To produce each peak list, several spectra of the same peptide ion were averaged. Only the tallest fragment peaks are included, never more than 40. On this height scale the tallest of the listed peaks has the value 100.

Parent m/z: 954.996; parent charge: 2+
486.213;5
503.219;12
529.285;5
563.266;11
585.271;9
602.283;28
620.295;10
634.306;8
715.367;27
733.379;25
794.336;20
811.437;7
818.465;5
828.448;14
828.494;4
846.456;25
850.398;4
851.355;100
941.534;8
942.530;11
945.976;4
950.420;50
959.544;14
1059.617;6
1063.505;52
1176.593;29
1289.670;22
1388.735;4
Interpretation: GFAGTSVLILVGC[Carbamidomethyl]ATDTAR, near certain, 99%
PTMs: carbamidomethylation on C13
Molecular formula: C82H137N23O27S
Theoretical neutral mass: 1907.9775 Da
Matched intensity: 90%
Protein match: Preprotein translocase subunit SECY, chloroplastic (SECY, O63066)
Position in protein: 511-529
Protein's organism: Zea mays
Interpreted peaks:
mz,ion
503.219,b6-H2O+
563.266,y5+
602.283,b7-H2O+
620.295,b7+
634.306,y6+
715.367,b8-H2O+
733.379,b8+
794.336,y7+
818.465,a9+
828.448,b9-H2O+
846.456,b9+
851.355,y8+
941.534,b10-H2O+
945.976,prec-H2O++
950.420,y9+
959.544,b10+
1063.505,y10+
1176.593,y11+
1289.670,y12+
1388.735,y13+

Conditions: Species of origin: Zea mays. Fragmented by CID.